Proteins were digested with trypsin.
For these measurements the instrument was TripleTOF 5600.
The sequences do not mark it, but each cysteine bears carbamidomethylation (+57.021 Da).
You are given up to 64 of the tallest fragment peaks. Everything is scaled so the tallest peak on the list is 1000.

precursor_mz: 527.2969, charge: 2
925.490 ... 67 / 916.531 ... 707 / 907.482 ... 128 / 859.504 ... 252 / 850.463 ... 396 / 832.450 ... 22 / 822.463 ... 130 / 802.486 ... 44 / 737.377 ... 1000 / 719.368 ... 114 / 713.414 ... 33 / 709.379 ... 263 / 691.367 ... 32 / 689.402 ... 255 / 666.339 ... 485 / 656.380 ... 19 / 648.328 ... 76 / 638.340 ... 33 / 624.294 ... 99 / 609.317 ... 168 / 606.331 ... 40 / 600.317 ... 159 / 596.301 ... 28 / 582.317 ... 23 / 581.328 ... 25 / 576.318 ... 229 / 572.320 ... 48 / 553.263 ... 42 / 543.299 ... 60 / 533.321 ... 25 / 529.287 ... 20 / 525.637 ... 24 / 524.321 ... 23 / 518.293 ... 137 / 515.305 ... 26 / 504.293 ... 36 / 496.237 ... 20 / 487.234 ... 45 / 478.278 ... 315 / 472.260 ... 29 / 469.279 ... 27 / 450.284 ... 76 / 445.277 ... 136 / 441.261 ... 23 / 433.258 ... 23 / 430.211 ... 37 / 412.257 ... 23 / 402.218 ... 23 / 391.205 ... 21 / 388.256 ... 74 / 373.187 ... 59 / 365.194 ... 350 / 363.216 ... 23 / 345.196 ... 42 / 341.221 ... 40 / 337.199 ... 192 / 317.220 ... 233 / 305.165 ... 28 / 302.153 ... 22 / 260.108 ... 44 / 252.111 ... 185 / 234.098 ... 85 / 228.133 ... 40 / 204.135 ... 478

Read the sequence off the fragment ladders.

Since the precursor at m/z 527.2969 has charge 2+, its neutral mass is 1052.579 Da.

y series, read from the C-terminus, starting from water plus a proton (19.018):
y2 204.135: +185.117 = a gap that may be G + K (this step gives no order)
y3 317.220: +113.085 = L/I
y4 388.256: +71.036 = A
y5 445.277: +57.021 = G
y6 576.318: +131.041 = M
y7 689.402: +113.084 = L/I
y8 802.486: +113.084 = L/I
y9 859.504: +57.018 = G
y10 916.531: +57.027 = G
The last y ion falls 137.06 short of MH+, which corresponds to H

From a start of one proton (1.007), the b ions read from the N-terminal end:
b 252.111: +251.104 = a gap that may be H + N (this step gives no order)
b 365.194: +113.083 = L/I
b 478.278: +113.084 = L/I
b 609.317: +131.039 = M
b 666.339: +57.022 = G
b 737.377: +71.038 = A
b 850.463: +113.086 = L/I
b 907.482: +57.019 = G
Interval from the last b ion to the full peptide (MH+ less H2O): 128.09 = K

The sequence assigned to this spectrum is HGGIIMGAIGK, and its computed mass is 1052.580 Da. Caveat: nothing in these steps tells L from I.

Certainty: 0.99
Fragment matches: y(2) 204.135, internal GGI 228.133, b(3)-H2O 234.098, b(3) 252.111, internal MGA 260.108, internal IMG 302.153, b(6)++ 305.165, y(3) 317.220, a(4) 337.199, internal GGII 341.221, b(4) 365.194, y(4) 388.256, y(5) 445.277, a(5) 450.284, b(5) 478.278, precursor-H2O++ 518.293, y(6) 576.318, b(6) 609.317, b(7)-H2O 648.328, b(7) 666.339, y(7) 689.402, a(8) 709.379, b(8)-H2O 719.368, b(8) 737.377, y(8) 802.486, a(9) 822.463, b(9)-H2O 832.450, b(9) 850.463, y(9) 859.504, b(10) 907.482, y(10) 916.531